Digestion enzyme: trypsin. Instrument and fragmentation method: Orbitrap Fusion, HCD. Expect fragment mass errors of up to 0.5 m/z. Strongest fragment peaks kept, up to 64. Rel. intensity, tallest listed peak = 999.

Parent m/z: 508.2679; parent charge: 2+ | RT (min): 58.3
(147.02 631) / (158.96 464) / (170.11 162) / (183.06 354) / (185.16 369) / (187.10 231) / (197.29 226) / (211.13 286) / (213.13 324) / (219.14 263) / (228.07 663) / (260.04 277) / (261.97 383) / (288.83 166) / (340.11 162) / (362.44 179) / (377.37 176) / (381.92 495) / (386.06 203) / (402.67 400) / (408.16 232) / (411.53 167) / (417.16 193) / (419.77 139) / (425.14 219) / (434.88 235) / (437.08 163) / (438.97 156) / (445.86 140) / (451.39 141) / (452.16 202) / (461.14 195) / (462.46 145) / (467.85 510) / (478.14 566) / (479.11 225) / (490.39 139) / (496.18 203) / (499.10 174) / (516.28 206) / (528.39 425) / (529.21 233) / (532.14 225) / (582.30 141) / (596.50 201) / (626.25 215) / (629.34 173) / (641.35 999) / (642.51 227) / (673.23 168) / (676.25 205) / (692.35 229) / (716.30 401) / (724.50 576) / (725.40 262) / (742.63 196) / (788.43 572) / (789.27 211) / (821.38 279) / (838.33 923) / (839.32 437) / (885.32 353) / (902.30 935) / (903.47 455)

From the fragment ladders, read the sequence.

The precursor, m/z 508.2679 with charge state 2+, has neutral mass 1014.521 Da.

The y ladder begins at 19.018 (water plus a proton) and is read from the C-terminus:
y1 147.02: +128.00 = K/Q
y2 260.04: +113.02 = L/I
y4 478.14: +218.10 = a gap (could be A + F, or A + M(+15.99), or M + S, in either order)
y5 641.35: +163.21 = Y
y6 788.43: +147.08 = perhaps F, or M(+15.99)
y7 902.30: +113.87 = N
Remainder from the last y ion to MH+: 113.23 = L/I

Result: LN(147.08 Da)Y(218.10 Da)L(K/Q), incomplete where a mass is shown. Leu and Ile weigh the same, so both are written L.

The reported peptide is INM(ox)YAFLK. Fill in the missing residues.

147.08: M(ox), 147.035 by calculation
218.10: AF, 218.106 by calculation
The whole peptide comes to 1014.521 Da, against 1014.521 measured.

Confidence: 99%
Labelled peaks:
mz,ion
147.02,y1
211.13,b2-NH3
228.07,b2
260.04,y2
478.14,y4
479.11,y4 iso1
499.10,p-H2O++
641.35,y5
642.51,y5 iso1
788.43,y6
789.27,y6 iso1
902.30,y7
903.47,y7 iso1